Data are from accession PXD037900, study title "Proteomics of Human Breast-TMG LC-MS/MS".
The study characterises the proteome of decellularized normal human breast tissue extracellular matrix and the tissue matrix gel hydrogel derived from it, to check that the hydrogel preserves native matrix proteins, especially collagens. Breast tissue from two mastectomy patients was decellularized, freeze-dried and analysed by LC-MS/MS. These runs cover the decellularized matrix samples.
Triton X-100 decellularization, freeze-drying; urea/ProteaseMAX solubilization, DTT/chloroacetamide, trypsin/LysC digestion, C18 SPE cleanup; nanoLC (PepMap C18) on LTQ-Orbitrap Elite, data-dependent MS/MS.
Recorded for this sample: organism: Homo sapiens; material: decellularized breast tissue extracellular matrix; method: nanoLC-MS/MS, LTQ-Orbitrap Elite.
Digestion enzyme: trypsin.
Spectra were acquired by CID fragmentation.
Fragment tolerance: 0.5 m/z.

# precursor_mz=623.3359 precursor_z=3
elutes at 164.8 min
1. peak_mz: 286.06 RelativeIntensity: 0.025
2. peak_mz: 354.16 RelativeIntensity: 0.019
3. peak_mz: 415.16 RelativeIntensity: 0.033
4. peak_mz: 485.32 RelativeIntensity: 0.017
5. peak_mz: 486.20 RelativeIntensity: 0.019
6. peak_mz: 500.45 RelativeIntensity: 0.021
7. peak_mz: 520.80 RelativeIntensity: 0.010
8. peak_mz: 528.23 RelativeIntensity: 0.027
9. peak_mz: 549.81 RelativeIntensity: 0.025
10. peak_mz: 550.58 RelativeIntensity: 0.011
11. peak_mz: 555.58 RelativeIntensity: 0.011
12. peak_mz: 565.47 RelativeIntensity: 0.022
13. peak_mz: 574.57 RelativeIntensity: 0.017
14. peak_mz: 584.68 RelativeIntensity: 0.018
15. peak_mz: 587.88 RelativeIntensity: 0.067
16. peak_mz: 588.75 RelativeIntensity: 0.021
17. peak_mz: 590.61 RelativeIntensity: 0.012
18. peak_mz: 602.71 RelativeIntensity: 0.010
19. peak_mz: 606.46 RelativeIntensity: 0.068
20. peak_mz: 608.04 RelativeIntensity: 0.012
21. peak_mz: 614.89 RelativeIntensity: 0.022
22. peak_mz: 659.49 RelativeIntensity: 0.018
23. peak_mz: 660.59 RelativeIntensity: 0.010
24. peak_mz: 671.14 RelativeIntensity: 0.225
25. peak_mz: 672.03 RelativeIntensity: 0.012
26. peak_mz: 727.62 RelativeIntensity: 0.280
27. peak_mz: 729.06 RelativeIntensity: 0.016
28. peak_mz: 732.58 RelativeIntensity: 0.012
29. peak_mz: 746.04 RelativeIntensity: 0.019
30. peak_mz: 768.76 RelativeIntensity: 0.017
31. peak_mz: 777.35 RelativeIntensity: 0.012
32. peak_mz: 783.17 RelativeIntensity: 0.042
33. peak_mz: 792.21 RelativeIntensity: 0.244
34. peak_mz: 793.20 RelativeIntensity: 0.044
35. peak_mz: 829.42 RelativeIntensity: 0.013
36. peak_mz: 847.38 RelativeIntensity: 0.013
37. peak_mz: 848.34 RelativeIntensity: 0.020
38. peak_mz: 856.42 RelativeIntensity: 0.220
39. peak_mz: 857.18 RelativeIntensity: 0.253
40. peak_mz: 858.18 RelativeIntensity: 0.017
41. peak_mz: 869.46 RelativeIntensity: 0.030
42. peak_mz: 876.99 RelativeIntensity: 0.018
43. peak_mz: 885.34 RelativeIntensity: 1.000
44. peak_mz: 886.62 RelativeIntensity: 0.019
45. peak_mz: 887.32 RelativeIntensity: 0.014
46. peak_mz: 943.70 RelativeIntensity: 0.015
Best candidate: VGEEIEIVGIAVDGDKPK, probability 0.99
Modified residues: none
Chemical formula: C82H138N20O29
Monoisotopic mass: 1866.9939 Da
Precursor mass error: -4.3 ppm
Intensity explained: 72%
Bond coverage: 8 of 17
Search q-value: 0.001
Measured neutral mass: 1866.986 Da
Peaks accounted for: 500.45 [y10²⁺]; 549.81 [y11²⁺ +V]; 606.46 [y12²⁺ +I]; 671.14 [y13²⁺ +E]; 727.62 [y14²⁺ +I]; 792.21 [y15²⁺ +E]; 856.42 [y16²⁺ +E]; 885.34 [y17²⁺ +G]; 286.06 [b3 +VGE]; 415.16 [b4 +E]; 528.23 [b5 +I]; 869.46 [b8 +EIV]